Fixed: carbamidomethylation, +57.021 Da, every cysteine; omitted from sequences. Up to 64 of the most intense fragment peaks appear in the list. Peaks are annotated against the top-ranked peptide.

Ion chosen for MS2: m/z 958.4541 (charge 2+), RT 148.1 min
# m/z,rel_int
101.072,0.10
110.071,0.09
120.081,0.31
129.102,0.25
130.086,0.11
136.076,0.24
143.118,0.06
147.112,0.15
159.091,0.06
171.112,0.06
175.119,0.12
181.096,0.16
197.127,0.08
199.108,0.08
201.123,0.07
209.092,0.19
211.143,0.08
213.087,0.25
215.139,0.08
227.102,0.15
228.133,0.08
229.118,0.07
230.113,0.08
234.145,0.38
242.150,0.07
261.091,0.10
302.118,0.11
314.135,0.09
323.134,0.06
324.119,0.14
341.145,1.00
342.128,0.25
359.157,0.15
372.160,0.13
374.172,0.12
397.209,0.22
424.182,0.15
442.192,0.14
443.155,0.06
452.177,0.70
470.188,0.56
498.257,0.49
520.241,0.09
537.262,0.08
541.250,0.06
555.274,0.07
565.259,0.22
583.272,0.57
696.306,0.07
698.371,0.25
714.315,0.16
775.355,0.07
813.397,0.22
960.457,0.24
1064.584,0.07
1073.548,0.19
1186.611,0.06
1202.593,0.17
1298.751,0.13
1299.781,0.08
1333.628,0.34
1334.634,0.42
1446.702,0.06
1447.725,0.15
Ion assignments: internal PDQ (341.145) | b4-H2O (452.177) | b5 (583.272) | b4 (470.188) | y4 (498.257) | y11 iso1 (1334.634) | y2 (234.145) | y11 (1333.628) | imm(F) (120.081) | b3 (342.128) | y6 (698.371) | internal PD (213.087) | y1-H2O (129.102) | imm(Y) (136.076) | y8 (960.457) | y3 (397.209) | y7 (813.397) | b5-H2O (565.259) | b2-H2O (209.092) | y9 (1073.548) | y10 (1202.593) | b6 (714.315) | y1 (147.112) | b2 (227.102) | b3-H2O (324.119) | a4 (442.192) | internal IME (374.172) | y1-NH3 (130.086) | imm(Q) (101.072) | internal ME (261.091) | a3 (314.135) | a2 (199.108) | internal IT-H2O (197.127) | internal IT (215.139) | internal QI (242.150) | a5 (555.274) | internal SI (201.123) | b6-H2O (696.306) | y12 (1446.702)
Best candidate: [+27.9949]-TPDQIMELFDSITYSK [low, 55%]; alternatively T[+27.9949]PDQIMELFDSITYSK [very low, 30%]
Species: Mus musculus; Observed mass: 1914.894 Da

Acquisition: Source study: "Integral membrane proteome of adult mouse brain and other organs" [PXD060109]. This one is from Mus musculus. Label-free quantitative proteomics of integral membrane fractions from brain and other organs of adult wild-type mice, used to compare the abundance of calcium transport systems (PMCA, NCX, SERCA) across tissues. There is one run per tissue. Experimental condition: genotype: wild type; material: intestine; extract: integral membrane fraction (carbonate-extracted); time: adult. Protein cleavage by trypsin.